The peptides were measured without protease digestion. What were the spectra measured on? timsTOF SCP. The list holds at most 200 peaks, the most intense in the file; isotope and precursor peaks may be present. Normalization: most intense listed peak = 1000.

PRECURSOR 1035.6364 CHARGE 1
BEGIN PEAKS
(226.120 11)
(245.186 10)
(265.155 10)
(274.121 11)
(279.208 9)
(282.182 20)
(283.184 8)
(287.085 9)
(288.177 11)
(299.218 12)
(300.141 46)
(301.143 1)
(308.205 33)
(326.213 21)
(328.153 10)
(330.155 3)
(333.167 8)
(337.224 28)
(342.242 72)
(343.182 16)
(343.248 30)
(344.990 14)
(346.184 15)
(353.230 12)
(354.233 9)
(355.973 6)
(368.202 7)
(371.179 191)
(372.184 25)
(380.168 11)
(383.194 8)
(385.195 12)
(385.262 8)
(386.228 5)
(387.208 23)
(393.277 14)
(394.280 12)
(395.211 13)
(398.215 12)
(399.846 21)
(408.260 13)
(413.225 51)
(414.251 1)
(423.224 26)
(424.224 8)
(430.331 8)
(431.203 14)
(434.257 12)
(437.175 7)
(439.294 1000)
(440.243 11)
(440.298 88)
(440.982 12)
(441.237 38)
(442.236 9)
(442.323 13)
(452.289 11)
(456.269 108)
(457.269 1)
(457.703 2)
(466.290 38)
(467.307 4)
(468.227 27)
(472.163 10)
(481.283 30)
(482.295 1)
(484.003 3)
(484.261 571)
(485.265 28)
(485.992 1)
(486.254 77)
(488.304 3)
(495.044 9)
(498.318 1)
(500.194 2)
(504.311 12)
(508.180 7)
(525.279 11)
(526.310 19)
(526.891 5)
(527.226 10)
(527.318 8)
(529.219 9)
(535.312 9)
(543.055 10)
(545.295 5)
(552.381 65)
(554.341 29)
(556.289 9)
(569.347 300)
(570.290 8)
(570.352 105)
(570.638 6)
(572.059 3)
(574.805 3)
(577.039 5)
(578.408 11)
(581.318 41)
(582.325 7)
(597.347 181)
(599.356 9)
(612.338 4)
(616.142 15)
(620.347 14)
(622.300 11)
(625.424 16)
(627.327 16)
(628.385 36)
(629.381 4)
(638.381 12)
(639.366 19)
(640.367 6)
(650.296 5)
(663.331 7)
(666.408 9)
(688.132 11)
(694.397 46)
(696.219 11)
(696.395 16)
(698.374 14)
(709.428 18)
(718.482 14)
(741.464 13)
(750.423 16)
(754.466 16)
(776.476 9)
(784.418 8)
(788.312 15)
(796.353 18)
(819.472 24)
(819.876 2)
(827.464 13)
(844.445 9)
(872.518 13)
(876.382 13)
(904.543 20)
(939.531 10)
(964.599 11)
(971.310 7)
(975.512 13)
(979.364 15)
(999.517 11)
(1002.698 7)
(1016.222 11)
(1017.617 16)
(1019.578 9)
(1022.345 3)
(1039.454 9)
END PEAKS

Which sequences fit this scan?
IPAMAIPPLI
Confidence in the match: high
Other candidates: none in contention

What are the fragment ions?
y2 245.186 | internal-AMA 274.121 | b3 282.182 | b3 isotope 283.184 | internal-PAM 300.141 | internal-PAM isotope 301.143 | y3 342.242 | y3 isotope 343.248 | internal-PAMA 371.179 | internal-PAMA isotope 372.184 | internal-AMAI 387.208 | b4 413.225 | y4 439.294 | y4 isotope 440.298 | a5 456.269 | a5 isotope 457.269 | b5 484.261 | b5 isotope 485.265 | y5 552.381 | a6 569.347 | a6 isotope 570.352 | internal-PAMAIP 581.318 | internal-PAMAIP isotope 582.325 | b6 597.347 | a7 666.408 | b7 694.397 | y7 754.466 | b9 904.543 | p-H2O 1017.617

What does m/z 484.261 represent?
m/z 484.261 is assigned as b5, that is, the first 5 residues (IPAMA), charge 1+.